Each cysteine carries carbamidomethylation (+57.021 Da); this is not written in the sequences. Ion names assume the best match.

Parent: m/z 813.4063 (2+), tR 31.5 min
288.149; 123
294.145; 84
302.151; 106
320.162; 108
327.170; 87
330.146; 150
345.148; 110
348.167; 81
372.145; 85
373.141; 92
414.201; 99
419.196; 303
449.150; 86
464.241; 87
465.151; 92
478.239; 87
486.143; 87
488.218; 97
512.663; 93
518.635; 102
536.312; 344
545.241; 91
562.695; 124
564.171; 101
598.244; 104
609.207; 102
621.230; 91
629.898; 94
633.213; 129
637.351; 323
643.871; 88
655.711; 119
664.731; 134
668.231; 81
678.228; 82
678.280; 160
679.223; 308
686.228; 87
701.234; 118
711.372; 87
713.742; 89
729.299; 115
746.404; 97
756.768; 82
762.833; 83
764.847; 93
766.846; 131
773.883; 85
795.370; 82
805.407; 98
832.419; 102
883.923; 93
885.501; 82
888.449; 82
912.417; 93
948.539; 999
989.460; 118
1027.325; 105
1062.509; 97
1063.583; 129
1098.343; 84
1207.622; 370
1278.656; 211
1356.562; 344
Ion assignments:
y4 536.312
y5 637.351
y8 948.539
y11 1207.622
y12 1278.656
b4 419.196
b7 678.280
b10 989.460
b3-H2O 330.146
b5-H2O 488.218
b6-H2O 545.241
a3 320.162
Peptide: M[Oxidation]TVASGDPTLTFELK, 0.90
Mods: oxidation on M1
Chemical formula: C71H116N16O25S
Monoisotopic mass: 1624.8018 Da
Intensity explained: 37%
Cleavages seen: 5 of 14
Measured neutral mass: 1624.798 Da
Order not shown by the fragments: M1-V3, S5-D7, P8-L10, F12-K15

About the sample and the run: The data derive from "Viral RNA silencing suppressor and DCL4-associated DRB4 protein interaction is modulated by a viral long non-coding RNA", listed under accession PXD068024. The sample analysed here came from Nicotiana benthamiana. Conditions of this sample: material: leaf; treatment: TurboID-EYFP-p14 (bait); extract: streptavidin enrichment of biotinylated proteins; dose: 200 µM biotin; time: 40 h post-infiltration plus 6 h biotin; method: timsTOF Pro 2, DDA. Protease: trypsin.